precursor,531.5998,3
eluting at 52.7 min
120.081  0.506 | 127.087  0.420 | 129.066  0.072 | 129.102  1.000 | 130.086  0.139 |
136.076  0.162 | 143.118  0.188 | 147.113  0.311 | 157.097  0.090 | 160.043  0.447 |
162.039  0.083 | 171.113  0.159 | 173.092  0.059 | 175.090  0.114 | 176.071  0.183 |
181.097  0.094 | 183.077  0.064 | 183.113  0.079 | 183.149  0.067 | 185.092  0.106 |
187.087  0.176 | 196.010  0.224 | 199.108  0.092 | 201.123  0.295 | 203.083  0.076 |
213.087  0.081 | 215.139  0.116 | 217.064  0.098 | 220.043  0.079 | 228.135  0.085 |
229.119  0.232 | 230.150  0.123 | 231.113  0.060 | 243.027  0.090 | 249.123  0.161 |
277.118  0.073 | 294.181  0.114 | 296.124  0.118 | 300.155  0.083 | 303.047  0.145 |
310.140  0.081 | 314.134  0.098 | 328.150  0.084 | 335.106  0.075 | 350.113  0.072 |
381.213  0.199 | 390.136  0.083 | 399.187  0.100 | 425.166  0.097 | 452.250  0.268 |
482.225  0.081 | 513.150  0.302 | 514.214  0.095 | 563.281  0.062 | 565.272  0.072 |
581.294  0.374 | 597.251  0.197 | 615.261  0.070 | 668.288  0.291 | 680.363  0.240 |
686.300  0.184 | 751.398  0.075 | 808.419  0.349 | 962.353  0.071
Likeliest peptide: DPTEATAVGAVEASFK (99%)
Modified residues: none
Molecular formula: C69H109N17O26
Calculated monoisotopic mass: 1591.7730 Da
Precursor error: +2.9 ppm
Share of listed intensity explained: 52%
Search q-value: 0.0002
Source protein: Pyruvate kinase PKM (PKM, P14618)
Protein positions: 407-422
Precursor neutral mass: 1591.778 Da
Order not shown by the fragments: D1-P2, E4-A5
Fragment matches:
120.081	imm. F
129.102	y1-H2O
130.086	y1-NH3
147.113	y1
185.092	a2
213.087	b2
228.135	internal AVG
294.181	y2
296.124	b3-H2O
300.155	internal AVE
310.140	internal PTE-H2O
314.134	b3
328.150	internal PTE
381.213	y3
399.187	internal PTEA
425.166	b4-H2O
452.250	y4
514.214	b5
563.281	y5-H2O
581.294	y5
597.251	b6-H2O
615.261	b6
668.288	b7-H2O
680.363	y6
686.300	b7
751.398	y7
808.419	y8

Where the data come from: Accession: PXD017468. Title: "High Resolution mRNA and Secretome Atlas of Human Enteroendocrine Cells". Organism(s): Homo sapiens. Experimental condition: material: organoid conditioned medium; treatment: forskolin; dose: 10 µM; time: 24 h secretion after 5 days differentiation; extract: 10 kDa filtrate, endogenous peptides. The protease here was trypsin. Which instrument and fragmentation? Q Exactive HF and HCD.